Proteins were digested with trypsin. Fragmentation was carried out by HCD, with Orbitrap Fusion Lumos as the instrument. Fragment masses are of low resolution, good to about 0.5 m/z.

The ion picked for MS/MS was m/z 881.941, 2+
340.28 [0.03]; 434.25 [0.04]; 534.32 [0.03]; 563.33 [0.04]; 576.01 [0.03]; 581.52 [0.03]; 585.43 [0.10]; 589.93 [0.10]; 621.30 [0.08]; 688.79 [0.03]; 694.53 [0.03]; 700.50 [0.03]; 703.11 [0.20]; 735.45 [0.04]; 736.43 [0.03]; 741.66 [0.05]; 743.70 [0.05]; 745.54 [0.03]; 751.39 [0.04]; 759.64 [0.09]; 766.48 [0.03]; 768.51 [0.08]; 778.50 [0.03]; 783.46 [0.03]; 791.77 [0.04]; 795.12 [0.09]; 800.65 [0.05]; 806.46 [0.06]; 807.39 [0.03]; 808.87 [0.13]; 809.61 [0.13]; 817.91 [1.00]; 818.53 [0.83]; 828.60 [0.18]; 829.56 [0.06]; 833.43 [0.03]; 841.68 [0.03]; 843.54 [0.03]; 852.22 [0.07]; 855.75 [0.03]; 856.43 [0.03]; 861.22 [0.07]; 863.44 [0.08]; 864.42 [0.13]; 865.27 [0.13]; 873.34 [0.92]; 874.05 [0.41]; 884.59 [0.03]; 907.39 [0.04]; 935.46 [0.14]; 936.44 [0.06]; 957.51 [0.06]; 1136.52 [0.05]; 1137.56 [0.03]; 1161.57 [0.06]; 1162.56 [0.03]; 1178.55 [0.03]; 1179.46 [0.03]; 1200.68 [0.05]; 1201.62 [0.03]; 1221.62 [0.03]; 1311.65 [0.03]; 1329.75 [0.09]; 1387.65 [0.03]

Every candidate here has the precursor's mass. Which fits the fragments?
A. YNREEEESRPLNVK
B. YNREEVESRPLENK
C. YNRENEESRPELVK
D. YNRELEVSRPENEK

Candidate C.

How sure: very high
Ion assignments:
434.25,b3
563.33,b4
585.43,y5
589.93,b9²⁺
703.11,b11²⁺
741.66,y6
759.64,b12²⁺
778.50,a6
806.46,b6
807.39,b6+i
808.87,b13²⁺
828.60,y7
829.56,y7+i
873.34,precursor-H2O²⁺
935.46,b7
936.44,b7+i
957.51,y8
1161.57,b9-NH3
1162.56,b9-NH3+i
1178.55,b9
1179.46,b9+i
1200.68,y10
1201.62,y10+i
1311.65,y11-H2O
1329.75,y11
1387.65,b11-NH3